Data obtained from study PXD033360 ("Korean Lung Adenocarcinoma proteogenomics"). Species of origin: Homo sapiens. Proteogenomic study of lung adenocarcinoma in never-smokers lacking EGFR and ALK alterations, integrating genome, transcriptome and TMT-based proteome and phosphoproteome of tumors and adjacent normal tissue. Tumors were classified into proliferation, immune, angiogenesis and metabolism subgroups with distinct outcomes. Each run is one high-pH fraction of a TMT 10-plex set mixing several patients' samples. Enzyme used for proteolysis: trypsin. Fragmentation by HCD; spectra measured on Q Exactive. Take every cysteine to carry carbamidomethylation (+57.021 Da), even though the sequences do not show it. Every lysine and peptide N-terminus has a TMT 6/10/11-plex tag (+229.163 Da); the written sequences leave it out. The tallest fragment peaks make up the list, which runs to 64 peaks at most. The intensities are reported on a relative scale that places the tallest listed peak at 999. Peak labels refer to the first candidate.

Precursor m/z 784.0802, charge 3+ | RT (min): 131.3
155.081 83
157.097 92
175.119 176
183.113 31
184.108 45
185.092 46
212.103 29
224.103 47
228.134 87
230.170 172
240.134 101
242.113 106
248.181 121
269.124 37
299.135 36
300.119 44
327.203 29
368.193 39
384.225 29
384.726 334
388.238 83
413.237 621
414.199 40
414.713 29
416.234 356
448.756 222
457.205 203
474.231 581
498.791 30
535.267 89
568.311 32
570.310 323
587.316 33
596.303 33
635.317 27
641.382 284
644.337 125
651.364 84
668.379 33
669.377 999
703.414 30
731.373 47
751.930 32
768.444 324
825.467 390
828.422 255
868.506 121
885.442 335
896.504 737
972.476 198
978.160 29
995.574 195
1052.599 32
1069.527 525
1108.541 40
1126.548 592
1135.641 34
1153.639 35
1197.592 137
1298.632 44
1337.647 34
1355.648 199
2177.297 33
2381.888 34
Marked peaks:
mz,ion
175.119,y1
474.231,y4
587.316,y5
644.337,y6
731.373,y7
828.422,y8
414.713,y8 2+
885.442,y9
972.476,y10
1069.527,y11
535.267,y11 2+
1126.548,y12
1197.592,y13
1298.632,y14
1355.648,y15
416.234,b2
570.310,b4
669.377,b5
768.444,b6
825.467,b7
896.504,b8
995.574,b9
1052.599,b10
1153.639,b11
457.205,y4-NH3
1108.541,y12-H2O
1337.647,y15-H2O
651.364,b5-H2O
1135.641,b11-H2O
388.238,a2
641.382,a5
868.506,a8
155.081,int. PG
157.097,int. GV
185.092,int. PS
224.103,int. GPS-H2O
228.134,int. VGA
242.113,int. GPS
299.135,int. GPSG
300.119,int. P(+15.99)GE
327.203,int. VVGA
230.170,cleaved tag
Proposed peptides: {"GEPGVVGAVGTAGPSGPSGLP(+15.99)GER": "70%"}
Measured neutral mass: 2349.219 Da